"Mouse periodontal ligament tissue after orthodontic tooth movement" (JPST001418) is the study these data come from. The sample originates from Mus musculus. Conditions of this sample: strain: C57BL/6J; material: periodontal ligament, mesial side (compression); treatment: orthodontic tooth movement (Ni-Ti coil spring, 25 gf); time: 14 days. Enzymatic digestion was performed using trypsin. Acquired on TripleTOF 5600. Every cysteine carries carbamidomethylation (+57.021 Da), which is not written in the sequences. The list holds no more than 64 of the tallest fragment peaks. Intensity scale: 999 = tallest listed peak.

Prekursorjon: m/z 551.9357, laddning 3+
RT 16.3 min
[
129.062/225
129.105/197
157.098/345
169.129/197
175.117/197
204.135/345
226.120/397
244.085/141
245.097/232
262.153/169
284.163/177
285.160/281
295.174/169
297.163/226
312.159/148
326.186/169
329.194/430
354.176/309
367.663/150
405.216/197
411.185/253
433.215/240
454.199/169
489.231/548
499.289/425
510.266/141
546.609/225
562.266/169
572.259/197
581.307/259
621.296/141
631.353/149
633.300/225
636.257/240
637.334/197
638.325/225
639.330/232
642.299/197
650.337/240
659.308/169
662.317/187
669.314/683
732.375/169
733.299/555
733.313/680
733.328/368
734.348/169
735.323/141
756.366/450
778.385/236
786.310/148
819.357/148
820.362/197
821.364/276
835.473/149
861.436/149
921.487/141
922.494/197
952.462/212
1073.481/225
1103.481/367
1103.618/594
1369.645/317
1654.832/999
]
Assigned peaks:
175.12 → y1 +R
329.19 → y3 +PG
489.23 → y4 +C
636.26 → y5 +M(ox)
733.31 → y6 +P
1073.48 → y10
1369.65 → y14
157.10 → b2 +VG
285.16 → b3 +Q
510.27 → b6 +PGA
581.31 → b7 +A
638.33 → b8 +G
921.49 → b11 +PVS
572.26 → y5-CH4SO
669.31 → y6-CH4SO
952.46 → y9-CH4SO
621.30 → b8-NH3
226.12 → internal PGA
284.16 → internal PVS
354.18 → internal QPGA
Putative IDs: {"VGQPGAAGPVSPM(ox)CPGR": 0.99}
PTMs: oxidation on M13
Chemical formula: C68H112N22O22S2
Calculated monoisotopic mass: 1652.7763 Da
Error: +5.4 ppm
Protein: Alpha-2-HS-glycoprotein (Ahsg, P29699)
Protein positions: 323-339
Organism: Mus musculus
Observed mass: 1652.785 Da